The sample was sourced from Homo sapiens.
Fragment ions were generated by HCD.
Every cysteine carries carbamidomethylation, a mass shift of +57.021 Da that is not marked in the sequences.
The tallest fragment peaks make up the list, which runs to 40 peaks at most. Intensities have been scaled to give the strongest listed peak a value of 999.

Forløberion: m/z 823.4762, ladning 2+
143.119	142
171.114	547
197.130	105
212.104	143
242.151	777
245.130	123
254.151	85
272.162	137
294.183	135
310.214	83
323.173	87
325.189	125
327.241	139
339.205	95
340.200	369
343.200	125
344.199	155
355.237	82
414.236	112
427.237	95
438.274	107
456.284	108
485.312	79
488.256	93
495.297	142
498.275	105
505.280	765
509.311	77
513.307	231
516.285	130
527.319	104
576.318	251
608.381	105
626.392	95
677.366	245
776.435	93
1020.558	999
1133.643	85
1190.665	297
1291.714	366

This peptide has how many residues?
16 residues long.

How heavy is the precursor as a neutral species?
That works out to 1644.938 Da: (m/z − 1.00728) × 2.

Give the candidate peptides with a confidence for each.
VAALTGLPFVTAPNKF
Confidence: very strong, 99%
Not ruled out: none close

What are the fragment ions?
a2 at 143.119, b2 at 171.114, internal PN at 212.104, b3 at 242.151, internal PF at 245.130, internal LTG-H2O at 254.151, internal LTG at 272.162, y2 at 294.183, a4 at 327.241, internal PNK at 340.200, internal ALTG at 343.200, internal PFV at 344.199, b4 at 355.237, b5-H2O at 438.274, b5 at 456.284, a6 at 485.312, y4-NH3 at 488.256, b6-H2O at 495.297, y4 at 505.280, b6 at 513.307, internal PFVTA at 516.285, y5 at 576.318, b7-H2O at 608.381, b7 at 626.392, y6 at 677.366, y7 at 776.435, y9 at 1020.558, y10 at 1133.643, y11 at 1190.665, y12 at 1291.714

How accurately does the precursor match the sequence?
Against the calculated m/z of 823.4692, the error is +8.5 ppm.